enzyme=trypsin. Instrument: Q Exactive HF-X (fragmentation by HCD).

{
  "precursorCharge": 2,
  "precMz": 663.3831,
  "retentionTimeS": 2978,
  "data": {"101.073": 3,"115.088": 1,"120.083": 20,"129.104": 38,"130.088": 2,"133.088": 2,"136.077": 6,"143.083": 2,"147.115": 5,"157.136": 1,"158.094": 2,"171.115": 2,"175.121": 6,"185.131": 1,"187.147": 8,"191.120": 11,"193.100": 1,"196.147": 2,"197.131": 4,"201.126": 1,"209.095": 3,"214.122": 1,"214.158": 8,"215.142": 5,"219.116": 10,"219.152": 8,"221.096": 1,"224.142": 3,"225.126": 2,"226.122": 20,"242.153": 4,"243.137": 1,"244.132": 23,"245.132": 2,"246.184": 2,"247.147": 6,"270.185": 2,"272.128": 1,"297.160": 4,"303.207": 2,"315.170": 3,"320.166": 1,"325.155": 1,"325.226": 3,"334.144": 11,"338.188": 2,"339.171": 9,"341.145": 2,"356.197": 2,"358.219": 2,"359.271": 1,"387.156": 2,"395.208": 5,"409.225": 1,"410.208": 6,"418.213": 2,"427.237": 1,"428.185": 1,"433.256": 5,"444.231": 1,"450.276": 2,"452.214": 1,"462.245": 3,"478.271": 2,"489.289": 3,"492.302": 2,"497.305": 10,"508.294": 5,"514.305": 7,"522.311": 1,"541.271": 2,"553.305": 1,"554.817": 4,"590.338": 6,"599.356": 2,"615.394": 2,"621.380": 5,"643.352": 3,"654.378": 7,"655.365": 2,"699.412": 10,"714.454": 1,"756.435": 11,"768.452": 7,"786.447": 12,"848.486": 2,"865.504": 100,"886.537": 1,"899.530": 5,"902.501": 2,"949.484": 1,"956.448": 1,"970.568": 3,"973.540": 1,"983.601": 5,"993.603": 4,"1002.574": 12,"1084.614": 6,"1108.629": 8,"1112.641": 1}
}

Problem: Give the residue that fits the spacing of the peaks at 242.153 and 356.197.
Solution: The peaks are 114.044 apart, matching asparagine (N) with residue mass 114.043.

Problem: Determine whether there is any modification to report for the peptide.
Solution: Nope.

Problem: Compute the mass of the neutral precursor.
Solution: With 1.00728 as the proton mass, (m/z − 1.00728) × 2 = 1324.752 Da.

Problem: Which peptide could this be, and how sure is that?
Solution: QLNALSPQDLVK
Confidence: confident

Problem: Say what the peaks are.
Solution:
| m/z | ion |
|---|---|
| 147.115 | y1 |
| 246.184 | y2 |
| 359.271 | y3 |
| 699.412 | y6 |
| 786.447 | y7 |
| 899.530 | y8 |
| 970.568 | y9 |
| 1084.614 | y10 |
| 599.356 | y11^2 |
| 242.153 | b2 |
| 356.197 | b3 |
| 427.237 | b4 |
| 129.104 | y1-18 |
| 130.088 | y1-17 |
| 224.142 | b2-18 |
| 225.126 | b2-17 |
| 338.188 | b3-18 |
| 339.171 | b3-17 |
| 409.225 | b4-18 |
| 410.208 | b4-17 |
| 522.311 | b5-18 |
| 949.484 | b9-18 |
| 101.073 | a1 |
| 214.158 | a2 |
| 654.378 | precursor-18^2 |